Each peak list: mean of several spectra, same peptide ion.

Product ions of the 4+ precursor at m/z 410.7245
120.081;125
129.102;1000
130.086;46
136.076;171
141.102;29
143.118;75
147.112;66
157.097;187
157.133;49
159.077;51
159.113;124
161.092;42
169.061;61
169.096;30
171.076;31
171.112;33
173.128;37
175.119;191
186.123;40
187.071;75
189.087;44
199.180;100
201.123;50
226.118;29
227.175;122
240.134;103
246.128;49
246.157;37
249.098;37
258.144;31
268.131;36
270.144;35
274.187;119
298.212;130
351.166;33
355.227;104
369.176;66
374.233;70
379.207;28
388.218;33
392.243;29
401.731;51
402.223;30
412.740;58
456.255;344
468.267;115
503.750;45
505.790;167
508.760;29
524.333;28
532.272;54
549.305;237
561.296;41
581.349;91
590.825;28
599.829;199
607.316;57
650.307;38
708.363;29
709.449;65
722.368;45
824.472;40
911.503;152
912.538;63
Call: GVEGVTSVSDKLH(cam)VR
Assignment confidence: secure, 98%
PTMs: carbamidomethylation on H13 | Share of listed intensity explained: 62% | Stretches of unproven order: G1-V2, E3-V5
Assigned peaks: 175.119 -> y1, 274.187 -> y2, 468.267 -> y3, 581.349 -> y4, 709.449 -> y5, 355.227 -> y5^2, 824.472 -> y6, 412.740 -> y6^2, 911.503 -> y7, 456.255 -> y7^2, 505.790 -> y8^2, 549.305 -> y9^2, 599.829 -> y10^2, 157.097 -> b2, 590.825 -> y10-H2O^2, 268.131 -> b3-H2O, 129.102 -> a2, 258.144 -> a3, 159.077 -> internal EG-CO, 161.092 -> internal TS-CO, 169.061 -> internal EG-H2O, 171.076 -> internal TS-H2O, 173.128 -> internal VT-CO, 187.071 -> internal EG, 189.087 -> internal TS, 201.123 -> internal VT

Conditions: Sample species: Escherichia coli. Frag. method: HCD.